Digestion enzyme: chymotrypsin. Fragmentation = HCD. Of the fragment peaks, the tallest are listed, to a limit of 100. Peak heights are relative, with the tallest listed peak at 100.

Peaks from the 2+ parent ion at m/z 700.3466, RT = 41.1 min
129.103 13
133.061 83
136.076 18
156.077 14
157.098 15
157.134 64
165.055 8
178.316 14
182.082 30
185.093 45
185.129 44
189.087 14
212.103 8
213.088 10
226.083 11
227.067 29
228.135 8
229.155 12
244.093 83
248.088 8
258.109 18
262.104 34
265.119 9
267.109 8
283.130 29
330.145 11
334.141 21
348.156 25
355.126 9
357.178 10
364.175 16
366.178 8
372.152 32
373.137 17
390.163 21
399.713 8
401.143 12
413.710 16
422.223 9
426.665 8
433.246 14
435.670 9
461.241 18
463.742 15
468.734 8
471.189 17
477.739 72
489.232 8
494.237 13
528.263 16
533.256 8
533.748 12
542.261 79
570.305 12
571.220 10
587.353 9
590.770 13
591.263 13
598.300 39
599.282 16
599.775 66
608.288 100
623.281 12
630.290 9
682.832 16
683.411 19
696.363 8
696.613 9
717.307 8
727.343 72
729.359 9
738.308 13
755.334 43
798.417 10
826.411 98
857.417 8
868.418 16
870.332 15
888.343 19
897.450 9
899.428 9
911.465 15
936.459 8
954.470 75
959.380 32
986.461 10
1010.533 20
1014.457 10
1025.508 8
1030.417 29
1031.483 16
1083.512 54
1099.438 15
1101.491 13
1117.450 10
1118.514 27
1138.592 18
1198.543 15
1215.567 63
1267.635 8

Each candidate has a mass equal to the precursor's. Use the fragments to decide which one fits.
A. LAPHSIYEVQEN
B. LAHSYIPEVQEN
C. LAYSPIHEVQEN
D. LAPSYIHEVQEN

D = LAPSYIHEVQEN. b and y ions matched: 12 for A, 11 for B, 13 for C and 15 for D.

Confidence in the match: almost certain, 99%
Annotated peaks:
y1: 133.061
Y immonium: 136.076
a2: 157.134
b2: 185.129
y2-H2O: 244.093
y2: 262.104
int. PSY-H2O: 330.145
int. PSY: 348.156
int. EVQ: 357.178
int. HEV: 366.178
y3-H2O: 372.152
y3-NH3: 373.137
y3: 390.163
int. PSYI: 461.241
y4: 489.232
int. HEVQ: 494.237
int. PSYIH: 598.300
y10-H2O^2+: 599.282
y10-NH3^2+: 599.775
y10^2+: 608.288
int. PSYIHE: 727.343
y6-NH3: 738.308
y6: 755.334
y7: 868.418
b8: 911.465
b9: 1010.533
y8-NH3: 1014.457
y8: 1031.483
y9-NH3: 1101.491
y9: 1118.514
b10: 1138.592
y10-NH3: 1198.543
y10: 1215.567
b11: 1267.635